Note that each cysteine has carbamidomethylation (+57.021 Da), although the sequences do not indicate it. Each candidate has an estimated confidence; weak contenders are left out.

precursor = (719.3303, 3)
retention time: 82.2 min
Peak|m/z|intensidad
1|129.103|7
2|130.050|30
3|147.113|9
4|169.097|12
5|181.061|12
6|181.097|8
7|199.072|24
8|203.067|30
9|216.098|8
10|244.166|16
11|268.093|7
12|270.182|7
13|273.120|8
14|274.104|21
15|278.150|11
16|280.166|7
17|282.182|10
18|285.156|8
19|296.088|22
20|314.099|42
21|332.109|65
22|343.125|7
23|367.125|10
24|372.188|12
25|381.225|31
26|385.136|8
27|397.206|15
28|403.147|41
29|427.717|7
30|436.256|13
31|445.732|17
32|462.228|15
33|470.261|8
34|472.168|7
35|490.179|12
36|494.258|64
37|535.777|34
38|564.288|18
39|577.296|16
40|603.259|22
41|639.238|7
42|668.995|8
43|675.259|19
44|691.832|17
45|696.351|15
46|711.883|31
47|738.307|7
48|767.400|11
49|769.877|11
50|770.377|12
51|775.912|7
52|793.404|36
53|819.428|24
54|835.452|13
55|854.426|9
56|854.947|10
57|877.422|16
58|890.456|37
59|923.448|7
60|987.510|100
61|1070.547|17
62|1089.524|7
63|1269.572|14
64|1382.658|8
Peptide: (+42.01)-SSDASQGVITT(+79.97)PPPPSMPHK
Confidence: 0.98
PTMs: acetylation on the N-terminus and phosphorylation on T11; Monoisotopic mass: 2154.9657 Da; Error: +1.6 ppm; Explained intensity: 69%; Bond coverage: 14 of 19; Species: Homo sapiens; Order not shown by the fragments: S2-D3, T10-T11, P15-M17, P18-H19
Labelled peaks: 129.10 -> y1-H2O, 130.05 -> b1, 147.11 -> y1, 199.07 -> b2-H2O, 203.07 -> int SD, 216.10 -> int SQ, 270.18 -> int GVI, 273.12 -> int SQG, 274.10 -> int SDA, 285.16 -> int QGV, 314.10 -> b3-H2O, 332.11 -> b3, 372.19 -> int SQGV, 381.23 -> y3, 385.14 -> b4-H2O, 397.21 -> y7^2, 403.15 -> b4, 445.73 -> y8^2, 472.17 -> b5-H2O, 490.18 -> b5, 494.26 -> y9^2, 535.78 -> y10-H3PO4^2, 675.26 -> b7, 691.83 -> y12^2, 696.35 -> y6, 769.88 -> y14^2, 770.38 -> y14^2 13C, 793.40 -> y7, 877.42 -> y16^2, 890.46 -> y8, 987.51 -> y9, 1070.55 -> y10-H3PO4, 1269.57 -> y11, 1382.66 -> y12

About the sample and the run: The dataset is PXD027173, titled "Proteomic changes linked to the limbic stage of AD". The biological source of the sample is Homo sapiens. Conditions of this sample: material: brain tissue, entorhinal cortex; clinical group: Alzheimer's disease (Braak stage III-IV); extract: Fe(III)-IMAC phosphopeptide enrichment. Digestion was done with trypsin. Spectra were acquired by HCD fragmentation; the instrument was Q Exactive HF.